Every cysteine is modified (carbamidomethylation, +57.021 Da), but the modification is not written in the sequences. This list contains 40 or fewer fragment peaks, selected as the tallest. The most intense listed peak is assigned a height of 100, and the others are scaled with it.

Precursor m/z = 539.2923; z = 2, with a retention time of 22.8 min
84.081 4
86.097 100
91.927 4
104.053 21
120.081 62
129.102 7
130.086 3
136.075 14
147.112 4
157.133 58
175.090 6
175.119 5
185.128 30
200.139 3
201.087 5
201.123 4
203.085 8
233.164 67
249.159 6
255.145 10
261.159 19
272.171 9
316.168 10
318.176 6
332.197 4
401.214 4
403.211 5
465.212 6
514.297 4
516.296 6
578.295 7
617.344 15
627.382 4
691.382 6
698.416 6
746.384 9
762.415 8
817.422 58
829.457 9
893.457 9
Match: AIMALLM[+15.9949]GNK (prob. 99%)
Precursor mass error: -2.0 ppm
Intensity explained: 61%
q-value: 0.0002
Observed mass: 1076.570 Da
Residues whose order the peaks leave open: A1-I2
Matched peaks: 86.097 L/I immonium, 157.133 a_2, 817.422 b_8, 185.128 b_2, 104.053 M immonium, 316.168 b_3, 829.457 y_8-64, 893.457 y_8, 762.415 y_7, 203.085 internal MA, 129.102 y_1-18, 578.295 y_5, 691.382 y_6, 175.090 internal MA-28, 465.212 y_4, 698.416 y_7-64, 318.176 y_3, 627.382 y_6-64, 401.214 y_4-64, 147.112 y_1, 84.081 K-17 immonium, 514.297 y_5-64, 130.086 y_1-17

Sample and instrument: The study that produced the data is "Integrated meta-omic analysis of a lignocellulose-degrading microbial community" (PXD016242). Sample details: organism: SEM1b microbial consortium (Ruminiclostridium thermocellum, Coprothermobacter proteolyticus, Methanothermobacter thermautotrophicus and others); material: cells from culture; medium: spruce cellulose medium; time: 18 h. Digestion: trypsin. Data were collected with HCD fragmentation on Q Exactive.